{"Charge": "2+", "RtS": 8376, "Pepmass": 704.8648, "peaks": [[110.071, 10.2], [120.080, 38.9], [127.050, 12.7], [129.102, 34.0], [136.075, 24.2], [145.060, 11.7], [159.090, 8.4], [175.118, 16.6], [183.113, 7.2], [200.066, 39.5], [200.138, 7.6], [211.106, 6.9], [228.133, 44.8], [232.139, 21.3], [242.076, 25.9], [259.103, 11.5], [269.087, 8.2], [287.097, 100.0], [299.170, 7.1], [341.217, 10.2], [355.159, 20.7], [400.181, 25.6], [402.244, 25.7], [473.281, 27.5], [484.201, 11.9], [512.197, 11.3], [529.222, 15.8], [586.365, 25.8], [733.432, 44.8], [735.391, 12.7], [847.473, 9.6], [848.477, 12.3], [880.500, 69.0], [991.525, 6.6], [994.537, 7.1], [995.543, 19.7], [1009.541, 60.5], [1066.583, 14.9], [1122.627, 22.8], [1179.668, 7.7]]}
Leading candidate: [+57.0215]-DNLEFFLAGIGR
ID confidence: 65%
Other contenders: D[+57.0215]NLEFFLAGIGR (5%)
The peaks do not settle the modification site.
Observed mass: 1407.715 Da
Identified fragments (best match): [(120.080, "imm(F)"), (145.060, "a1"), (175.118, "y1"), (200.138, "int(NL-28)"), (228.133, "int(NL)"), (232.139, "y2"), (259.103, "a2"), (269.087, "b2-18"), (287.097, "b2"), (299.170, "int(AGIG)"), (400.181, "b3"), (402.244, "y4"), (473.281, "y5"), (512.197, "b4-17"), (529.222, "b4"), (586.365, "y6"), (733.432, "y7"), (880.500, "y8"), (991.525, "y9-18"), (1009.541, "y9"), (1122.627, "y10")]

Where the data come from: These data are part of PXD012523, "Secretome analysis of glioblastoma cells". The sample is from Homo sapiens. Digestion: trypsin. Instrument and fragmentation method: Q Exactive, HCD.